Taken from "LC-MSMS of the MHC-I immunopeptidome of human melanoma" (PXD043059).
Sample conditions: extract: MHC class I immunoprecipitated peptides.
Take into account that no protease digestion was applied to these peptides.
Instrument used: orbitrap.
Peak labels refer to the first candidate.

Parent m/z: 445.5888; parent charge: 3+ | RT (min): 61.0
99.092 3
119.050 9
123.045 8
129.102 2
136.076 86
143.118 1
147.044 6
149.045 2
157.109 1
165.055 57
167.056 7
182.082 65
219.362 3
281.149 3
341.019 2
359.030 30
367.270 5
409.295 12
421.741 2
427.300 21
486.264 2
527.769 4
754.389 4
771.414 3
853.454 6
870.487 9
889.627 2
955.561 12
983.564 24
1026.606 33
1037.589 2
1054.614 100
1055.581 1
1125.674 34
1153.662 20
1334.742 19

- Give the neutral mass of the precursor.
  1333.745 Da; that is (m/z − 1.00728) times 3.

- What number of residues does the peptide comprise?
  Length: 11 residues.

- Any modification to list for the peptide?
  Negative.

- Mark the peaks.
  182.082: y1
281.149: y2
486.264: b4
771.414: b6
870.487: b7
983.564: b8
1054.614: b9
1153.662: b10
754.389: b6-NH3
853.454: b7-NH3
1037.589: b9-NH3
1026.606: a9
1125.674: a10
1334.742: parent
136.076: imm. Y

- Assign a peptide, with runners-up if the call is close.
  RTLDREVIAVY, probability 99%

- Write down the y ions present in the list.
  y1 and y2.